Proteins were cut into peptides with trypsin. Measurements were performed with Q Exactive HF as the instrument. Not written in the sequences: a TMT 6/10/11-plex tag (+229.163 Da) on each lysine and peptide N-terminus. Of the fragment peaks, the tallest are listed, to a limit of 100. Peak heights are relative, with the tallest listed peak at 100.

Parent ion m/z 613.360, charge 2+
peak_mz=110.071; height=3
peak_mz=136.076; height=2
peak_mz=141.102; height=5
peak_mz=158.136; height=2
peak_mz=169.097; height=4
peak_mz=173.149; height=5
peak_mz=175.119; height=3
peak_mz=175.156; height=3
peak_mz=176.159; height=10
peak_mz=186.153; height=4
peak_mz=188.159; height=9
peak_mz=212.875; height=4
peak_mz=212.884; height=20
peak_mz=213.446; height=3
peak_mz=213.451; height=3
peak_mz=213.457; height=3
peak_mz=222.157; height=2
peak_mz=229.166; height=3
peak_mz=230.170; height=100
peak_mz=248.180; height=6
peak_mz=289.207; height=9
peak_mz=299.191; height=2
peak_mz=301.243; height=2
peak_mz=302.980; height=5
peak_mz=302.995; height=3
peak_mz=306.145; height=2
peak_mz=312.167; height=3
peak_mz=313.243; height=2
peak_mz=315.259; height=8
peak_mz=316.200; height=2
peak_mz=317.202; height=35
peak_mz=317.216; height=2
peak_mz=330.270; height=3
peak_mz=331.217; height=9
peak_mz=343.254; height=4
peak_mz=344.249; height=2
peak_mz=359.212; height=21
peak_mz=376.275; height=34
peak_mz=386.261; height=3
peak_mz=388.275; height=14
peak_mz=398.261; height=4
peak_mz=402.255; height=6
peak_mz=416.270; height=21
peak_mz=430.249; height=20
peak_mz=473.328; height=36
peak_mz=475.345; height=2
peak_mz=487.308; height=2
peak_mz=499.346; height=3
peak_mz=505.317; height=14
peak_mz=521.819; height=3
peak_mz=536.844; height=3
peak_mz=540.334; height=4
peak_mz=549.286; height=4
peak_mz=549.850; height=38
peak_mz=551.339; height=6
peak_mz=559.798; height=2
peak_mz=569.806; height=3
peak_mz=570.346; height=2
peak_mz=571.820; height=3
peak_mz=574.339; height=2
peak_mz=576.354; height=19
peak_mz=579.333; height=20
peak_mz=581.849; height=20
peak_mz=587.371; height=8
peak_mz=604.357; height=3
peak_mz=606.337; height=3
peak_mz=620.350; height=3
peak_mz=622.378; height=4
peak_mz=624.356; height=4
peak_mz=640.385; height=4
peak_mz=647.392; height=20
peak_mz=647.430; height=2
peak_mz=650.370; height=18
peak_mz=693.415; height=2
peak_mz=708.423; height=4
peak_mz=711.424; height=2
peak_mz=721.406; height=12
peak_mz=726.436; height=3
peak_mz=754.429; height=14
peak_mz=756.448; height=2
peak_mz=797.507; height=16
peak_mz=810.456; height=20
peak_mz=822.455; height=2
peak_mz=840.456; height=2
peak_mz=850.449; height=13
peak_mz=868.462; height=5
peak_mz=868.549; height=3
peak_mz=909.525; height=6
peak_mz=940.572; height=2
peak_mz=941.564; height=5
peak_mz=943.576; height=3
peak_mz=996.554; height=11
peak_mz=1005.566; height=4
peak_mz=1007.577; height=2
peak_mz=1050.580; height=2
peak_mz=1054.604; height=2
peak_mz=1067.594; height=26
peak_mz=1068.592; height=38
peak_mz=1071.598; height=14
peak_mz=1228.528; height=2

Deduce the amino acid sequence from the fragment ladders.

The precursor sits at m/z 613.360 with charge 2+, so the neutral mass is 1224.705 Da.

With water plus a proton (19.018) as the starting point, the y ladder from the C-terminus reads:
y1 376.275: +357.257 = K(+229.16)
y2 505.317: +129.042 = E
y3 576.354: +71.037 = A
y4 647.392: +71.038 = A
y5 810.456: +163.064 = Y
y6 909.525: +99.069 = V
Spacing between the final y ion and MH+: 316.19 = S with the terminal +229.16

b series (read from the N-terminus; start 1.007, a proton):
b1 317.202: +316.195 = S with the terminal +229.16
b2 416.270: +99.068 = V
b3 579.333: +163.063 = Y
b4 650.370: +71.037 = A
b5 721.406: +71.036 = A
b6 850.449: +129.043 = E
Taking water and the last b ion from MH+ leaves 357.25 = K(+229.16)

The matched sequence, SVYAAEK, has a theoretical mass of 1224.712 Da.

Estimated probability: 99%
Assignments: 230.170 tag ion, 317.202 b1+, 376.275 y1+, 416.270 b2+, 579.333 b3+, 647.392 y4+, 810.456 y5+, 576.354 y3+, 650.370 b4+, 505.317 y2+, 388.275 a2+, 850.449 b6+, 721.406 b5+, 289.207 a1+, 551.339 a3+, 909.525 y6+, 398.261 b2-H2O+, 622.378 a4+, 604.357 parent-H2O++, 822.455 a6+, 136.076 imm Y, 487.308 y2-H2O+, 693.415 a5+, 306.145 int(YAA)